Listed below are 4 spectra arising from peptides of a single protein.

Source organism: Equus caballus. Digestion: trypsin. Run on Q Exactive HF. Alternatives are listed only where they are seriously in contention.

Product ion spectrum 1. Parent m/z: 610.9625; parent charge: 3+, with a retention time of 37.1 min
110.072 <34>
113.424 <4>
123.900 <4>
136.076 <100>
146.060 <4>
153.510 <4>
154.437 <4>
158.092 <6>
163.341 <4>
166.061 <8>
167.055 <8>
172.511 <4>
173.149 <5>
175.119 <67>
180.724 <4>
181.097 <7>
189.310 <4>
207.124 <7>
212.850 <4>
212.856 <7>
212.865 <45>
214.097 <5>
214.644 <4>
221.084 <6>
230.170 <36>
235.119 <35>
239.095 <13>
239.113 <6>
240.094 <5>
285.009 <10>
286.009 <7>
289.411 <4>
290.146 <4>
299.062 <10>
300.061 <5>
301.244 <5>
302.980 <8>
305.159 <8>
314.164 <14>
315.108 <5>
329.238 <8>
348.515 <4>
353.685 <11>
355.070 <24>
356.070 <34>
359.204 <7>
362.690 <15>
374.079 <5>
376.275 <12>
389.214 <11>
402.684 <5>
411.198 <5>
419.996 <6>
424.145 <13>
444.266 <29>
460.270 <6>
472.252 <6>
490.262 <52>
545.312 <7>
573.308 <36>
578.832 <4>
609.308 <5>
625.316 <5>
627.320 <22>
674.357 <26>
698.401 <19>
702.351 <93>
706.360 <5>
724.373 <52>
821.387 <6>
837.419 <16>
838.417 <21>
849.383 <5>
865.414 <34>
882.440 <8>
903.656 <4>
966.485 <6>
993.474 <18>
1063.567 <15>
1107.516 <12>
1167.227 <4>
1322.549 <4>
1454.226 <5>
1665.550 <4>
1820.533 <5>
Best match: [TMT6plex]-VDEEYQNPHTVDR
Conf.: confident
Marked peaks:
* 110.072 = imm(H)
* 136.076 = imm(Y)
* 158.092 = y1-NH3+
* 175.119 = y1+
* 207.124 = int(PH-CO)
* 230.170 = whole tag
* 235.119 = int(PH)
* 239.113 = int(HT)
* 290.146 = y2+
* 301.244 = a1+
* 305.159 = y5-H2O++
* 314.164 = y5++
* 329.238 = b1+
* 353.685 = y6-H2O++
* 362.690 = y6++
* 389.214 = y3+
* 411.198 = y7-NH3++
* 444.266 = b2+
* 472.252 = y4-H2O+
* 490.262 = y4+
* 545.312 = a3+
* 573.308 = b3+
* 609.308 = y5-H2O+
* 627.320 = y5+
* 674.357 = a4+
* 702.351 = b4+
* 706.360 = y6-H2O+
* 724.373 = y6+
* 821.387 = y7-NH3+
* 837.419 = a5+
* 838.417 = y7+
* 865.414 = b5+
* 993.474 = b6+
* 1107.516 = b7+

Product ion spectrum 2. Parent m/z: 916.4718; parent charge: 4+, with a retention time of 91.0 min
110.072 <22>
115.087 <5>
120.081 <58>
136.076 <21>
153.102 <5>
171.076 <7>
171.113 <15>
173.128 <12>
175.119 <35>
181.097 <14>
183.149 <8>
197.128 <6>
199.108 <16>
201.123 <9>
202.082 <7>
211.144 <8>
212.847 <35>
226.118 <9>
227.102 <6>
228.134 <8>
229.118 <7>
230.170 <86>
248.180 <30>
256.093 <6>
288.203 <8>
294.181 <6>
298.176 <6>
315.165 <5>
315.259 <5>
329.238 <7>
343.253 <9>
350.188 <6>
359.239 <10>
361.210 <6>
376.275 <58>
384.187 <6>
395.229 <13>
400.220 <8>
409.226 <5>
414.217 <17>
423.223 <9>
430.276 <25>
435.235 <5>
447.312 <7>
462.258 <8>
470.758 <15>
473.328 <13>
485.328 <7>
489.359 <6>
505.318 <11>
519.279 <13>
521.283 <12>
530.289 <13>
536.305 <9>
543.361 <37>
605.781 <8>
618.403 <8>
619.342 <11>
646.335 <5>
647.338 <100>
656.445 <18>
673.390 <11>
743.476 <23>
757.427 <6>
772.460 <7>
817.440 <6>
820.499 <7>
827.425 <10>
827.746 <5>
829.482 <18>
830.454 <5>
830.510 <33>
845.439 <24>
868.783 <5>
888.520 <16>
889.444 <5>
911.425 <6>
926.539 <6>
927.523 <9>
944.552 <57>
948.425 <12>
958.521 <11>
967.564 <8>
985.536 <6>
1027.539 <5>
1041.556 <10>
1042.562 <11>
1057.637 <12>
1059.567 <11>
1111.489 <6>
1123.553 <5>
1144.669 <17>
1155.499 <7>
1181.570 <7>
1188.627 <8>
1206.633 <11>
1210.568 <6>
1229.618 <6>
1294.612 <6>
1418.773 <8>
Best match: [TMT6plex]-MTGQPTITFPISHTM[Oxidation]LDEDGTSLNSSILAALR
Conf.: confident
Marked peaks:
* 110.072 = imm(H)
* 120.081 = imm(F)
* 171.113 = int(PT-CO)
* 173.128 = int(IS-CO)
* 175.119 = y1+
* 181.097 = int(PT-H2O)
* 183.149 = int(PI-CO)
* 199.108 = int(PT)
* 201.123 = int(IS)
* 202.082 = int(NS)
* 211.144 = int(PI)
* 226.118 = int(QP)
* 228.134 = int(LN)
* 229.118 = int(LD)
* 230.170 = whole tag
* 288.203 = y2+
* 298.176 = int(PIS)
* 315.165 = int(SLN)
* 359.239 = y3+
* 361.210 = b1+
* 384.187 = int(TGQP)
* 430.276 = y4+
* 435.235 = int(PISH)
* 462.258 = b2+
* 519.279 = b3+
* 543.361 = y5+
* 619.342 = a4+
* 647.338 = b4+
* 656.445 = y6+
* 743.476 = y7+
* 817.440 = a6+
* 827.425 = b6-H2O+
* 830.510 = y8+
* 845.439 = b6+
* 926.539 = y9-H2O+
* 927.523 = y9-NH3+
* 944.552 = y9+
* 958.521 = b7+
* 1041.556 = b8-H2O+
* 1042.562 = b8-H2O+ isotope
* 1057.637 = y10+
* 1059.567 = b8+
* 1123.553 = b18++
* 1144.669 = y11+
* 1188.627 = b9-H2O+
* 1206.633 = b9+
* 1294.612 = b22-H2O++

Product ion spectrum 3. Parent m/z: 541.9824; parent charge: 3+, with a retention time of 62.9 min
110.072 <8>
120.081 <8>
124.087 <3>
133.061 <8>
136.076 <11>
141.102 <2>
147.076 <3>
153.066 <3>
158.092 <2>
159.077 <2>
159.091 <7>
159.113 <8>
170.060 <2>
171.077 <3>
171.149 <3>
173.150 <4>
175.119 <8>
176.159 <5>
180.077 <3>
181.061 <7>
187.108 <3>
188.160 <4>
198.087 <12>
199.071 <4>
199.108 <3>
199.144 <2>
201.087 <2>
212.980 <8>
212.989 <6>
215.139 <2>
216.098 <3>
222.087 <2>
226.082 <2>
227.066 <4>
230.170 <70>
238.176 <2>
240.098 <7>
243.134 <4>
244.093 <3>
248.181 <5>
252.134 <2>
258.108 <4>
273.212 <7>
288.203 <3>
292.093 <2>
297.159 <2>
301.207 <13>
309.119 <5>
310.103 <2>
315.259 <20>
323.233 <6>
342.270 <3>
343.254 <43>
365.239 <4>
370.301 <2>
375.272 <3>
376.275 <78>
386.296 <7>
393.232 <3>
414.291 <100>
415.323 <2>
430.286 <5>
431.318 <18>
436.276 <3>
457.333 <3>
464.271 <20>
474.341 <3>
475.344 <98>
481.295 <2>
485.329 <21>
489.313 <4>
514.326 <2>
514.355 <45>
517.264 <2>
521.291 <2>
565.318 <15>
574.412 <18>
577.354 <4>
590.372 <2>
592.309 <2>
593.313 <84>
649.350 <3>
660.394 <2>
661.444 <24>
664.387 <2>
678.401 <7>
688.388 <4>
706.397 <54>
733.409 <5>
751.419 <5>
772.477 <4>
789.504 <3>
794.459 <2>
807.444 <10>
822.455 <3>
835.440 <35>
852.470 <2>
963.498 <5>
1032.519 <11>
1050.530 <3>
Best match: [TMT6plex]-AYELEQSVVK[TMT6plex]
Conf.: confident
Marked peaks:
* 136.076 = imm(Y)
* 159.113 = int(SV-CO)
* 171.149 = int(VV-CO)
* 187.108 = int(SV)
* 198.087 = int(QS-H2O)
* 199.144 = int(VV)
* 215.139 = int(EL-CO)
* 216.098 = int(QS)
* 230.170 = whole tag
* 238.176 = y2++
* 240.098 = int(EQ-H2O)
* 243.134 = int(EL)
* 258.108 = int(EQ)
* 273.212 = a1+
* 301.207 = b1+
* 376.275 = y1+
* 436.276 = a2+
* 457.333 = y2-H2O+
* 464.271 = b2+
* 475.344 = y2+
* 565.318 = a3+
* 574.412 = y3+
* 593.313 = b3+
* 661.444 = y4+
* 678.401 = a4+
* 688.388 = b4-H2O+
* 706.397 = b4+
* 772.477 = y5-NH3+
* 789.504 = y5+
* 807.444 = a5+
* 835.440 = b5+
* 963.498 = b6+
* 1032.519 = b7-H2O+
* 1050.530 = b7+

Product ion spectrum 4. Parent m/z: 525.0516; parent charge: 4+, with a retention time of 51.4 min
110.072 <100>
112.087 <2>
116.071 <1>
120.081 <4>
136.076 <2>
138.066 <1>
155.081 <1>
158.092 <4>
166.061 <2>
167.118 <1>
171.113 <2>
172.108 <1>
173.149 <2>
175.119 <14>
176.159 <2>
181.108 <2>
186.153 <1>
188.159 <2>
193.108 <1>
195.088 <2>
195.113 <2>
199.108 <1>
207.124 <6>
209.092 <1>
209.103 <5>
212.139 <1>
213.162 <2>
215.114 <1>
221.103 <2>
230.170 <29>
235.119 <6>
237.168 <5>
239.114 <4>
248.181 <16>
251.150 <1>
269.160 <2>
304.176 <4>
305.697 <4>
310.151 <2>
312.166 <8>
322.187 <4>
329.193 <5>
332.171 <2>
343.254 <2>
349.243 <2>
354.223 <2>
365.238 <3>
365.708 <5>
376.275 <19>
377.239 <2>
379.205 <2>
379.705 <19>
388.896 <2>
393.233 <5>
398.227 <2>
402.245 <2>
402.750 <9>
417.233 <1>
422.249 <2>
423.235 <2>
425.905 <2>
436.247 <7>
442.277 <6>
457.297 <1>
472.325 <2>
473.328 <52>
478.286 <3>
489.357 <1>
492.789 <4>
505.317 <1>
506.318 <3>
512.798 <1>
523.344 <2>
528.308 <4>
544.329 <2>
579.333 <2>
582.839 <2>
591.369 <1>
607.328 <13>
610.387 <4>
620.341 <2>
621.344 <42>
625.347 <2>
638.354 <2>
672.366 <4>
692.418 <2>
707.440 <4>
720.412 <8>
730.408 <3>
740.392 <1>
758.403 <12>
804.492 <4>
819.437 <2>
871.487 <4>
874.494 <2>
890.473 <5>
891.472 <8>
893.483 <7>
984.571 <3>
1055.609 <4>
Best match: [TMT6plex]-YLDHLLAHTPPHPK[TMT6plex]
Conf.: confident
Marked peaks:
* 110.072 = imm(H)
* 136.076 = imm(Y)
* 167.118 = int(PP-CO)
* 171.113 = int(TP-CO)
* 181.108 = int(AH-CO)
* 195.113 = int(PP)
* 199.108 = int(TP)
* 207.124 = int(PH-CO)
* 209.103 = int(AH)
* 221.103 = int(HT-H2O)
* 230.170 = whole tag
* 235.119 = int(PH)
* 237.168 = y2++
* 239.114 = int(HT)
* 251.150 = int(HL)
* 305.697 = y3++
* 310.151 = int(AHT)
* 322.187 = int(LAH)
* 332.171 = int(PPH)
* 354.223 = y4++
* 365.238 = a1+
* 376.275 = y1+
* 379.705 = b4++
* 393.233 = b1+
* 398.227 = b8+++
* 402.750 = y5++
* 423.235 = int(LAHT)
* 436.247 = b5++
* 473.328 = y2+
* 492.789 = b6++
* 506.318 = b2+
* 512.798 = y7-H2O++
* 528.308 = b7++
* 610.387 = y3+
* 621.344 = b3+
* 638.354 = b9-H2O++
* 707.440 = y4+
* 730.408 = a4+
* 740.392 = b4-H2O+
* 758.403 = b4+
* 804.492 = y5+
* 871.487 = b5+
* 984.571 = b6+
* 1055.609 = b7+

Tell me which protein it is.
Phosphorylase b kinase regulatory subunit (PHKA1, A0A3Q2IC82).

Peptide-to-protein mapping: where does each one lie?
AYELEQSVVK (74-83), VDEEYQNPHTVDR (380-392), MTGQPTITFPISHTMLDEDGTSLNSSILAALR (556-587), YLDHLLAHTPPHPK (663-676).

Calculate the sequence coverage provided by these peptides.
69 of 1223 residues (6%).